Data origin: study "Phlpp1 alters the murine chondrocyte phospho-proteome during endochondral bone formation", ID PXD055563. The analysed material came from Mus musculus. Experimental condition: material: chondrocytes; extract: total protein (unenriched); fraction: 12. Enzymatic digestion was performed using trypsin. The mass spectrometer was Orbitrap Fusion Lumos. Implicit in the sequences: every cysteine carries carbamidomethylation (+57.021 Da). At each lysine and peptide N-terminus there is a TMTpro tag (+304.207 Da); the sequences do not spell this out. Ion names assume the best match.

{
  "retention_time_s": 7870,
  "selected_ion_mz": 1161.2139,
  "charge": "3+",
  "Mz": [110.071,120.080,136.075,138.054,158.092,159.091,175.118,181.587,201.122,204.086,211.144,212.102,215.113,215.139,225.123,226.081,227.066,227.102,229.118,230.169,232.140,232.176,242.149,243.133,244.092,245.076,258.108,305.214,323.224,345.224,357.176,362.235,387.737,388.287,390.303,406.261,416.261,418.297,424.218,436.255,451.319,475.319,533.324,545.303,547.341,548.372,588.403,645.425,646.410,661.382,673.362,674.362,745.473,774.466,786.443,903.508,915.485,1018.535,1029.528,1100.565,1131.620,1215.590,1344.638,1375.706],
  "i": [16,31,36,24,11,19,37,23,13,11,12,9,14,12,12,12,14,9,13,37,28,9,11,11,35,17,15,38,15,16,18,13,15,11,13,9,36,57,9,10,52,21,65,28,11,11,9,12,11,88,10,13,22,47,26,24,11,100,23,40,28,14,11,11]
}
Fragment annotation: [(175.12, "y1 +R"), (232.14, "y2 +G"), (345.22, "y3 +L"), (416.26, "y4 +A"), (545.30, "y5 +E"), (673.36, "y6 +Q"), (786.44, "y7 +I"), (915.49, "y8 +E"), (1029.53, "y9 +N"), (1100.57, "y10 +A"), (1215.59, "y11 +D"), (1344.64, "y12 +E"), (418.30, "b1 +I"), (533.32, "b2 +D"), (661.38, "b3 +Q"), (774.47, "b4 +I"), (903.51, "b5 +E"), (1018.54, "b6 +D"), (1131.62, "b7 +L"), (158.09, "y1-NH3"), (215.11, "y2-NH3"), (390.30, "a1"), (201.12, "DL-CO internal"), (215.14, "IE-CO internal"), (225.12, "IE-H2O internal"), (227.07, "ED-H2O internal"), (229.12, "DL internal"), (242.15, "QI internal"), (243.13, "IE internal"), (244.09, "DQ internal"), (245.08, "ED internal"), (258.11, "QE internal"), (357.18, "DQI internal"), (305.21, "whole tag")]
Shortlist:
1) IDQIEDLQDQLEDM(+15.99)MEDANEIQEALGR | 0.50
2) IDQIEDLQDQLEDMM(+15.99)EDANEIQEALGR | 0.45
These differ only in where the modification sits.
Protein: Charged multivesicular body protein 5 (Chmp5, Q9D7S9) | Protein's organism: Mus musculus | Precursor neutral mass: 3480.620 Da